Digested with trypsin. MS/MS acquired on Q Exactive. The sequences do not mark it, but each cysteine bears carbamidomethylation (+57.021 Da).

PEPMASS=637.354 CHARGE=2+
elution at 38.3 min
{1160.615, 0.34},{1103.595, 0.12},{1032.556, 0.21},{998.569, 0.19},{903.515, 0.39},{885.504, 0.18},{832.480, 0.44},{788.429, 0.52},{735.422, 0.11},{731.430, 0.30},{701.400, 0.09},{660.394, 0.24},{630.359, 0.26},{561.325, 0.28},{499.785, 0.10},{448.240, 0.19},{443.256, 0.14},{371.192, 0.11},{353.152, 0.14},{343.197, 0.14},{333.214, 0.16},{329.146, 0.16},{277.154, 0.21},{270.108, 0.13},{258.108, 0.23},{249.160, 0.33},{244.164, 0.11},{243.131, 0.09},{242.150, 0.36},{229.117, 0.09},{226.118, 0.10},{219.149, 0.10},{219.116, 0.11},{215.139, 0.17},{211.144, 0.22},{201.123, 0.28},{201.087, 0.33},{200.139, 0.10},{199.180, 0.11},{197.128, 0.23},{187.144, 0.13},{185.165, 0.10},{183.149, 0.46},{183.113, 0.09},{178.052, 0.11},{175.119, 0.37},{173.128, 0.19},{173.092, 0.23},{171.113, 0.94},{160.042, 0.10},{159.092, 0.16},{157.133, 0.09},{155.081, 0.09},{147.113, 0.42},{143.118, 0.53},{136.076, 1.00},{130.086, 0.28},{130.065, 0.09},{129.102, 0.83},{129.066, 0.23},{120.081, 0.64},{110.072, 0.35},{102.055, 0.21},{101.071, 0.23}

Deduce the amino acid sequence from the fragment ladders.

At charge 2+, a precursor m/z of 637.354 gives a neutral mass of 1272.693 Da.

Take water plus a proton (19.018) as the start and read the y series from the C-terminus:
y1 147.113: +128.095 = K
y3 333.214: +186.101 = a gap that could be S + V
y4 448.240: +115.026 = D
y5 561.325: +113.085 = L/I
y6 660.394: +99.069 = V
y7 731.430: +71.036 = A
y8 832.480: +101.050 = T
y9 903.515: +71.035 = A
y10 1032.556: +129.041 = E
y11 1103.595: +71.039 = A
y12 1160.615: +57.020 = G
Subtracting the last y ion from MH+: 113.09 = L/I

The b series is read from the N-terminus and starts from a proton (1.007):
b2 171.113: +170.106 = a gap that could be A + V, or G + L/I
b3 242.150: +71.037 = A
b4 371.192: +129.042 = E

Result: LGAEATAVLD<186.101>K, incomplete where a mass is shown. Leu and Ile weigh the same, so both are written L.

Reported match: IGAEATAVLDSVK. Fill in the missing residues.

- SV: calculated 186.100, observed 186.101
Its calculated mass is 1272.693 Da, and the precursor gives 1272.693.

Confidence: firm, 99%
Peak labels: b2 171.113; y1-18 129.102; a2 143.118; y8 832.480; y1 147.113; y9 903.515; b3 242.150; y12 1160.615; y7 731.430; y1-17 130.086; y5 561.325; y6 660.394; internal GAE 258.108; immonium E 102.055; y10 1032.556; y4 448.240; y9-18 885.504; internal GAEA 329.146; y3 333.214; y9-18(2+) 443.256; a4 343.197; y11 1103.595; b4 371.192